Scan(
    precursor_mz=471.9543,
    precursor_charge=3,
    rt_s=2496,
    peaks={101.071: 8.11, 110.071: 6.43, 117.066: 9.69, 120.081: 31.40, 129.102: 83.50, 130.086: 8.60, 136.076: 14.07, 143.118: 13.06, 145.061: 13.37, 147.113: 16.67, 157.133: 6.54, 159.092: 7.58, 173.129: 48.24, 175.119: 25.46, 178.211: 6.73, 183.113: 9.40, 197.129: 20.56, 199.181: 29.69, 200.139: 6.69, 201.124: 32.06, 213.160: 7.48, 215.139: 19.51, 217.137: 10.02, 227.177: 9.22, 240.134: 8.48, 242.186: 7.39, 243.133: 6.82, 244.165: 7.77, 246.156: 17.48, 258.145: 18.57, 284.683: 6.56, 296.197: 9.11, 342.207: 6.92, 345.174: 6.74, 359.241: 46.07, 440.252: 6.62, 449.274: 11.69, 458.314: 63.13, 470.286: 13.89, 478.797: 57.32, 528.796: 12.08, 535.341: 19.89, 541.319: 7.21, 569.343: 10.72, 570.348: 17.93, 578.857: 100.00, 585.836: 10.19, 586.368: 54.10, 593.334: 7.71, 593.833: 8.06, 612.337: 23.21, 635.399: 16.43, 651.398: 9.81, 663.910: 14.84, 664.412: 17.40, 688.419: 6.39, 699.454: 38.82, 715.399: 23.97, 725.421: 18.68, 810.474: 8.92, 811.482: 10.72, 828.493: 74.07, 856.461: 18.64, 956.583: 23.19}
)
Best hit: SGISLKEIQVLAR, 0.99
PTMs: none
Theoretical neutral mass: 1412.8351 Da
Precursor error: +4.2 ppm
Explained intensity: 50%
Backbone bonds with an ion: 9 of 12
Observed mass: 1412.841 Da
Marked peaks:
101.07 Imm-Q
117.07 a2
145.06 b2
173.13 int. IS-CO
175.12 y1
183.11 int. IS-H2O
201.12 int. IS
213.16 int. VL
215.14 int. EI-CO
240.13 b3-H2O
242.19 int. LK
243.13 int. EI
246.16 y2
258.15 b3
345.17 b4
359.24 y3
440.25 b5-H2O
470.29 y8-NH3++
478.80 y8++
535.34 y9++
570.35 y10-NH3++
578.86 y10++
635.40 y11++
663.91 y12++
664.41 y12++ iso1
699.45 y6
715.40 b7
810.47 b8-H2O
956.58 y8

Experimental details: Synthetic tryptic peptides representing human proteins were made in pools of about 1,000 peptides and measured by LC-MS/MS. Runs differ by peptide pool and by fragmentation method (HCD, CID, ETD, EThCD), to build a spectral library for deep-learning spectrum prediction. Conditions of this sample: run type: standard; material: synthetic tryptic peptide pool. Instrument used: Orbitrap Fusion ETD. Fragmentation used: HCD. Material: synthetic peptides.